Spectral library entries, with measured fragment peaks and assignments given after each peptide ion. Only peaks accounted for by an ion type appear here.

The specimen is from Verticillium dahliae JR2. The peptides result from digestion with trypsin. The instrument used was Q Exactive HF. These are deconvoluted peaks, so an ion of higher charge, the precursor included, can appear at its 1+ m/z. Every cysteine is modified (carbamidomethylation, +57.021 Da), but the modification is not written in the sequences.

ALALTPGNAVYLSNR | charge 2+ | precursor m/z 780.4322
157.134 (10) <a2>
173.129 (5) <LS-CO internal>
175.119 (2) <y1>
185.129 (21) <b2>
197.129 (1) <LT-H2O internal>
201.124 (8) <LS internal>
215.139 (5) <LT internal>
256.166 (30) <b3>
268.166 (8) <ALT-H2O internal>
269.123 (1) <PGN internal>
286.176 (11) <ALT internal>
298.213 (1) <LAL internal>
312.191 (5) <LTP internal>
340.160 (3) <PGNA internal>
341.254 (4) <a4>
369.249 (4) <b4>
376.195 (3) <y3>
439.229 (1) <PGNAV internal>
442.303 (2) <a5>
452.285 (2) <b5-H2O>
470.299 (5) <b5>
489.277 (3) <y4>
537.277 (1) <y10-NH3^2>
643.847 (1) <y12-H2O^2>
652.343 (9) <y5>
751.410 (6) <y6>
822.447 (3) <y7>
936.487 (2) <y8>
993.510 (8) <y9>
1073.534 (4) <y10-NH3>
1090.565 (100) <y10>
1191.608 (17) <y11>
1304.693 (2) <y12>
Posterior probability: 99%

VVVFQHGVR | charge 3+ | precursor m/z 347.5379
84.045 (8) <Q-NH3 immonium>
101.072 (11) <Q immonium>
110.072 (20) <H immonium>
120.081 (63) <F immonium>
171.149 (100) <a2>
175.119 (27) <y1>
195.087 (3) <HG internal>
199.144 (29) <b2>
219.149 (36) <VF-CO internal>
234.638 (15) <y4^2>
247.144 (8) <VF internal>
276.134 (10) <FQ internal>
290.153 (16) <y5-NH3^2>
298.667 (4) <y5^2>
331.209 (29) <y3>
372.202 (20) <y6^2>
421.734 (8) <y7^2>
451.238 (2) <y4-NH3>
468.268 (54) <y4>
579.301 (11) <y5-NH3>
596.326 (41) <y5>
743.396 (44) <y6>
Posterior probability: 99%

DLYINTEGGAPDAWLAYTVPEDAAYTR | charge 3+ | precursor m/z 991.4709
213.087 (2) <PD internal>
216.098 (1) <NT internal>
229.118 (6) <b2>
249.160 (1) <LY-CO internal>
276.166 (1) <y2>
277.155 (1) <LY internal>
284.124 (4) <APD internal>
318.145 (3) <AYT-H2O internal>
336.155 (1) <AYT internal>
342.130 (1) <PED internal>
371.209 (1) <AWL internal>
391.197 (1) <YIN internal>
392.182 (17) <b3>
439.228 (2) <y3>
470.203 (4) <PDAW internal>
505.266 (4) <b4>
510.264 (2) <y4>
581.306 (12) <y5>
583.291 (3) <PDAWL internal>
619.306 (1) <b5>
654.325 (3) <PDAWLA internal>
696.332 (5) <y6>
720.352 (3) <b6>
825.367 (2) <y7>
831.389 (1) <b7-H2O>
849.400 (2) <b7>
905.404 (3) <y8-NH3>
922.427 (100) <y8>
1016.472 (2) <b10-H2O>
1017.457 (4) <b10-NH3>
1021.496 (15) <y9>
1034.481 (6) <b10>
1122.543 (20) <y10>
1267.598 (1) <y11-H2O>
1285.607 (18) <y11>
1299.582 (4) <b13-H2O>
1317.605 (5) <b13>
1338.623 (1) <y12-H2O>
1356.643 (16) <y12>
1469.735 (2) <y13>
1485.661 (2) <b14-H2O>
1503.675 (2) <b14>
Posterior probability: 99%

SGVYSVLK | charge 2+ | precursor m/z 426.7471
60.045 (14) <a1>
72.081 (100) <V immonium>
84.081 (12) <K-NH3 immonium>
86.097 (31) <L/I immonium>
117.066 (11) <a2>
129.102 (28) <y1-H2O>
130.086 (7) <y1-NH3>
136.076 (29) <Y immonium>
145.061 (13) <b2>
147.113 (17) <y1>
157.097 (2) <GV internal>
187.107 (4) <SV internal>
216.135 (2) <a3>
233.092 (4) <YS-H2O internal>
242.186 (2) <y2-H2O>
244.129 (8) <b3>
251.101 (2) <YS internal>
260.197 (17) <y2>
359.264 (2) <y3>
446.299 (17) <y4>
609.361 (36) <y5>
708.423 (7) <y6>
765.445 (4) <y7>
Posterior probability: 90%